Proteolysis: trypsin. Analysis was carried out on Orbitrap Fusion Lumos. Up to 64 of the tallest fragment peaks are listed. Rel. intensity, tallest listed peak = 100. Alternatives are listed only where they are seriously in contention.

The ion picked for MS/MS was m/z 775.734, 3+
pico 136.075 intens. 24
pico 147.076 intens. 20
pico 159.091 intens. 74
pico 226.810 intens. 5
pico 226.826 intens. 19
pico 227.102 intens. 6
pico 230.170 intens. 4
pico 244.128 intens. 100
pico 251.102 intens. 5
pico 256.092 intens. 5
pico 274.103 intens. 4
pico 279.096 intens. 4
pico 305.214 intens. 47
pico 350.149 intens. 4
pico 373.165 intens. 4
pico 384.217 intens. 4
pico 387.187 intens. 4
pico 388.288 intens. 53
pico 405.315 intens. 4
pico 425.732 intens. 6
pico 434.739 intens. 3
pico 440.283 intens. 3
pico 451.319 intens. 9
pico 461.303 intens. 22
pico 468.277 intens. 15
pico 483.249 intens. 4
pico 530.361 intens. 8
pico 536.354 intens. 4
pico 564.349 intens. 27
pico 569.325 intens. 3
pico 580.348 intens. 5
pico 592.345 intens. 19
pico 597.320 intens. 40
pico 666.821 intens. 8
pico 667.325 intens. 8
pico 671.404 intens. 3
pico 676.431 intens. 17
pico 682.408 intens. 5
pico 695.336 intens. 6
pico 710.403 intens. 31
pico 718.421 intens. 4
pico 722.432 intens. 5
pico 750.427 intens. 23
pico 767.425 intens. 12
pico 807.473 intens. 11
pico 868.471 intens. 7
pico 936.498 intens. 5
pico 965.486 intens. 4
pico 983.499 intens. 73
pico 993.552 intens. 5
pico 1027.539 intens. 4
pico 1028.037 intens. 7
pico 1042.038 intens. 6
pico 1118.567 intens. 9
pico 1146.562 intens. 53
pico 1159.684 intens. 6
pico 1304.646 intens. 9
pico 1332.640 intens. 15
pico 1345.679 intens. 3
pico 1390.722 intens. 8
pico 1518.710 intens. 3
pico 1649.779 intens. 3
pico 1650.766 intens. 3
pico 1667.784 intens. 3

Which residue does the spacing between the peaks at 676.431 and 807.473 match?
Here the gap is 131.042, a match for methionine (M) with its residue mass of 131.040.

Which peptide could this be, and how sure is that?
(tmtpro)-YEIGTDYWWMK(tmtpro)PQ
Certainty: near certain, 99%
Close rivals: none found

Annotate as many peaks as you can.
136.075,Y immonium
147.076,y1
159.091,W immonium
227.102,y2-NH3
244.128,y2
251.102,internal DY-CO
256.092,internal GTD-H2O
274.103,internal GTD
279.096,internal DY
305.214,intact tag
350.149,internal YW
373.165,internal WW
387.187,internal IGTD
440.283,a1
468.277,b1
530.361,internal K(tmtpro)P
536.354,internal MK(tmtpro)-CO
564.349,internal MK(tmtpro)
569.325,a2
597.320,b2
676.431,y3
682.408,a3
710.403,b3
750.427,internal WMK(tmtpro)
767.425,b4
807.473,y4
868.471,b5
965.486,b6-H2O
983.499,b6
993.552,y5
1118.567,a7
1146.562,b7
1304.646,a8
1332.640,b8
1518.710,b9